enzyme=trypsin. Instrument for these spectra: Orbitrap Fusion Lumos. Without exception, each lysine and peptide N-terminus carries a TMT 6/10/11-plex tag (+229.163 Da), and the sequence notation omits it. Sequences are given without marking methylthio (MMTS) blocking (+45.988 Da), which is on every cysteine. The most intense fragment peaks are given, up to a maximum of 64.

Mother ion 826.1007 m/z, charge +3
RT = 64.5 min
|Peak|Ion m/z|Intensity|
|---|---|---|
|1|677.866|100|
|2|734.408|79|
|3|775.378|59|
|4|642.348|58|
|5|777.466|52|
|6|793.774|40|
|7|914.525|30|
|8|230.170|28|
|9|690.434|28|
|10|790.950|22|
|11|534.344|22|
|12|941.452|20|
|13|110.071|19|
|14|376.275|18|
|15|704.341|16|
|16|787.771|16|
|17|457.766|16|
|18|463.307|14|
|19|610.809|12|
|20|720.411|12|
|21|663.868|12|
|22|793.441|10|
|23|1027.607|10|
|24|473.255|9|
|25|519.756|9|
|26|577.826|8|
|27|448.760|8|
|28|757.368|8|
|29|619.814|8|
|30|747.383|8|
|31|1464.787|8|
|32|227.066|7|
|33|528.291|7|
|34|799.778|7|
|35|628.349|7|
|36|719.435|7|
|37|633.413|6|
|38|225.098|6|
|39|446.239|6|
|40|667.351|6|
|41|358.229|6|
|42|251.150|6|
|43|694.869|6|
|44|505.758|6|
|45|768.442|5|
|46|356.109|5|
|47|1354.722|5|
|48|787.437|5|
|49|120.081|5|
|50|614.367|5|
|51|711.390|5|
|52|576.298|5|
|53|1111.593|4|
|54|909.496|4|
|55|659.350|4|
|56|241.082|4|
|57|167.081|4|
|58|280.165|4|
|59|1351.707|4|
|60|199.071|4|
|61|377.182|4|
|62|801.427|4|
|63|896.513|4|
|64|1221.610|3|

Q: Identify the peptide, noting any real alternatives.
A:
* QDSGSAPS(ph)PLSLLHSGVASK (0.99)

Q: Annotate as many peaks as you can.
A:
mz,ion
376.275,y1+
463.307,y2+
534.344,y3+
633.413,y4+
690.434,y5+
777.466,y6+
914.525,y7+
457.766,y7++
1027.607,y8+
614.367,y10++
719.435,y12++
358.229,b1+
473.255,b2+
704.341,b5+
775.378,b6+
896.513,y7-H2O+
448.760,y7-H2O++
757.368,b6-H2O+
941.452,b8-H3PO4+
1351.707,b12-H3PO4+
1464.787,b13-H3PO4+
801.427,b14-H3PO4++
747.383,a6+
793.441,p-H3PO4+++
225.098,int(HS)
251.150,int(LH)
110.071,Imm-H
230.170,intact tag